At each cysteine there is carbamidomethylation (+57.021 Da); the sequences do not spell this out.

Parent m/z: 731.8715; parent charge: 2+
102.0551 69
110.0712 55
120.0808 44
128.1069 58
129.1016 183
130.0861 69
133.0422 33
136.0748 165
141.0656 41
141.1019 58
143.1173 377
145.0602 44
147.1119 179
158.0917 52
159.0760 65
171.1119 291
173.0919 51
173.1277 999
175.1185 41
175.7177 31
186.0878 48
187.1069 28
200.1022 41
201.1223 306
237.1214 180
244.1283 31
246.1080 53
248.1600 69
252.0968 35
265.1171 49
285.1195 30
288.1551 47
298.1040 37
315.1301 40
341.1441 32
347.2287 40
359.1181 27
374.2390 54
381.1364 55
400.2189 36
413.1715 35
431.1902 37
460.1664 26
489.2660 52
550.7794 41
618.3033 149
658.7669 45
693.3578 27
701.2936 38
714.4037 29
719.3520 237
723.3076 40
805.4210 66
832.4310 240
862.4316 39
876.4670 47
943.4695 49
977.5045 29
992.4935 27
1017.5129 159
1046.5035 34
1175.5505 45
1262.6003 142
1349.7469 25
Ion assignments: 147.1119 y1; 374.2390 y3; 489.2660 y4; 618.3033 y5; 719.3520 y6; 832.4310 y7; 1017.5129 y9; 1262.6003 y12; 201.1223 b2; 288.1551 b3; 129.1016 y1-H2O; 130.0861 y1-NH3; 943.4695 y8-NH3; 550.7794 y10-H2O^2+; 173.1277 a2; 141.0656 int GT-H2O; 145.0602 int SG; 158.0917 int GQ-CO; 159.0760 int GT; 186.0878 int GQ; 246.1080 int SGT; 359.1181 int EDN; 400.2189 int TGQL; 460.1664 int TEDN; 102.0551 imm E
Peptide call: SISGTGQLTEDNIK
Estimated confidence: 0.99
Chemical formula: C60H103N17O25; Error: -1.8 ppm; Intensity explained: 58%; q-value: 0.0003; Neutral mass: 1461.728 Da

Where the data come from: Protease used: trypsin. MS used: Q Exactive. Fragments with a clear isotope pattern were recalculated as singly charged ions.